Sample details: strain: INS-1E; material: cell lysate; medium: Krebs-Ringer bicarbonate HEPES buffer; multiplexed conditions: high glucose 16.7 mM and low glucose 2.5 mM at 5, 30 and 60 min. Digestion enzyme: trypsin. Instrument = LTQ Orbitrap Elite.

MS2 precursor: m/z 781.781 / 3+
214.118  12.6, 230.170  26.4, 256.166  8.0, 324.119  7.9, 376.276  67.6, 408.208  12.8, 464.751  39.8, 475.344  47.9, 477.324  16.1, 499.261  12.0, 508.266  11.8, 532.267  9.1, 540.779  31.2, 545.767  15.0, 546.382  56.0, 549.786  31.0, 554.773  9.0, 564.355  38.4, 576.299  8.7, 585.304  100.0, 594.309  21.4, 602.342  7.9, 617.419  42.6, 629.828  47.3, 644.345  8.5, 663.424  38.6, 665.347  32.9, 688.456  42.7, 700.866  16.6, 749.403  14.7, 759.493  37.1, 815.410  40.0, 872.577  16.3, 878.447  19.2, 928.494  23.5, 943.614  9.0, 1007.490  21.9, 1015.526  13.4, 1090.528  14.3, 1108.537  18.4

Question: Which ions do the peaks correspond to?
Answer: [(376.276, "y1 +K(+229.16)"), (475.344, "y2 +V"), (546.382, "y3 +A"), (617.419, "y4 +A"), (688.456, "y5 +A"), (759.493, "y6 +A"), (872.577, "y7 +L"), (943.614, "y8 +A"), (644.345, "b4"), (815.410, "b6 +GN"), (928.494, "b7 +L"), (1015.526, "b8 +S"), (214.118, "internal-AAA"), (256.166, "internal-AAL"), (230.170, "intact tag")]

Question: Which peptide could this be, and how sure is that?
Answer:
* (+229.16)-DIGEGNLSTAAAAALAAAAVK(+229.16) - 0.99